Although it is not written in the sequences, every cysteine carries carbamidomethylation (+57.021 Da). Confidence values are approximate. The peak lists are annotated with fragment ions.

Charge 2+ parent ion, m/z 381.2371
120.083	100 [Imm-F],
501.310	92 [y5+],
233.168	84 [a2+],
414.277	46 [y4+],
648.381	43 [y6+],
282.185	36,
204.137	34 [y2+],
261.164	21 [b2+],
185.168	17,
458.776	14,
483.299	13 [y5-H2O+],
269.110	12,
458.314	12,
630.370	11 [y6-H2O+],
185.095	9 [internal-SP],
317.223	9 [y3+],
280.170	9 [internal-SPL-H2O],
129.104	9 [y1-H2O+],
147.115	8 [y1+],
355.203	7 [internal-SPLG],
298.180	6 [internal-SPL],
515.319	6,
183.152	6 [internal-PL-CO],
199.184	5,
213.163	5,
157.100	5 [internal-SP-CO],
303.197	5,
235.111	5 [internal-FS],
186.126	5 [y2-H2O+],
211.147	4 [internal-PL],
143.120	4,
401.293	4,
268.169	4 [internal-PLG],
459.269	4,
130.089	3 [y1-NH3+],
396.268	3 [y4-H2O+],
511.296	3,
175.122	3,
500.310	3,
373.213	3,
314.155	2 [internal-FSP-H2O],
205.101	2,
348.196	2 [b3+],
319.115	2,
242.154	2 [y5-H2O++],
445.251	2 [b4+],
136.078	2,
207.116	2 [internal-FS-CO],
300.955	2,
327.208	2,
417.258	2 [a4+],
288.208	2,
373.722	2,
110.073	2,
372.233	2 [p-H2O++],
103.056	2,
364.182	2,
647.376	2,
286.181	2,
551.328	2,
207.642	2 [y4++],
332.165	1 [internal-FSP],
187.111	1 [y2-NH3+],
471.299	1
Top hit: LFSPLGK [0.99]
Molecular formula: C37H60N8O9 | Error: +14.8 ppm | Cleavages seen: 6 of 6 | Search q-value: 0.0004 | Measured neutral mass: 760.460 Da | Order taken from the database: none

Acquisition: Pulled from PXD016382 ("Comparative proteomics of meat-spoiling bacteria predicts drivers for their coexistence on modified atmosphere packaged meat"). Experimental condition: material: bacterial cells; medium: meat simulation medium; time: exponential growth phase. Digestion was done with trypsin. Peptides were fragmented with HCD and the spectra were recorded on Q Exactive HF-X.